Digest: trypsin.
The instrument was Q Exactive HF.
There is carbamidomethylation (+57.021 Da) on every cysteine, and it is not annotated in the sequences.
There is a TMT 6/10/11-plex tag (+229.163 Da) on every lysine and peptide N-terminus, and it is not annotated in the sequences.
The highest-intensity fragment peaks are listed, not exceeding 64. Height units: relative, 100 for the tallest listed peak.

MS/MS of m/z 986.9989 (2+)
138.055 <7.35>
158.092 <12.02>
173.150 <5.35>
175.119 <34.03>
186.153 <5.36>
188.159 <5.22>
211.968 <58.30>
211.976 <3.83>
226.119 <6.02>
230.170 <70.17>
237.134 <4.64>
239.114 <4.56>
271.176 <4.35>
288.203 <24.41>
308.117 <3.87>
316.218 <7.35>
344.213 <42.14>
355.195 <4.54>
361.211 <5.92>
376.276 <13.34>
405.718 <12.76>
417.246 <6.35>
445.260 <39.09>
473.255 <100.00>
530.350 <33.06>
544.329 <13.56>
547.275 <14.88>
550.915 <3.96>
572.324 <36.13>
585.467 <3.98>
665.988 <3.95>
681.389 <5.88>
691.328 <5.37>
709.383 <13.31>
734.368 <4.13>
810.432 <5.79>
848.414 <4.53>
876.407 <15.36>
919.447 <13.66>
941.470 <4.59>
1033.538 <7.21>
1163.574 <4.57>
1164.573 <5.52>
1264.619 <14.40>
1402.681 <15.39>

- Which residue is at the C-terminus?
  R, that is, arginine.

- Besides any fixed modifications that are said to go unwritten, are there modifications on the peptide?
  No.

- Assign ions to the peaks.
  y1-NH3 = 158.092; y1 = 175.119; tag ion = 230.170; int VH = 237.134; int HT = 239.114; y2-NH3 = 271.176; y2 = 288.203; a1 = 316.218; b1 = 344.213; y3 = 417.246; a2 = 445.260; b2 = 473.255; a3 = 544.329; b3 = 572.324; a4 = 681.389; b4 = 709.383; y6 = 734.368; b5 = 810.432; y8 = 919.447; b6 = 941.470; y10 = 1163.574; y10 isotope = 1164.573; y11 = 1264.619

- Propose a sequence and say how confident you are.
  NEVHTMLGQSTEEIR (prob. 99%)

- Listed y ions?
  y1, y2, y3, y6, y8, y10 and y11.

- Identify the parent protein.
  Apolipoprotein E (Apoe, P08226), residues 130 to 144.

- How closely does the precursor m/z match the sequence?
  The computed m/z is 987.0016; the error is therefore -2.8 ppm.

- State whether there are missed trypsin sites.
  Missed sites: 0.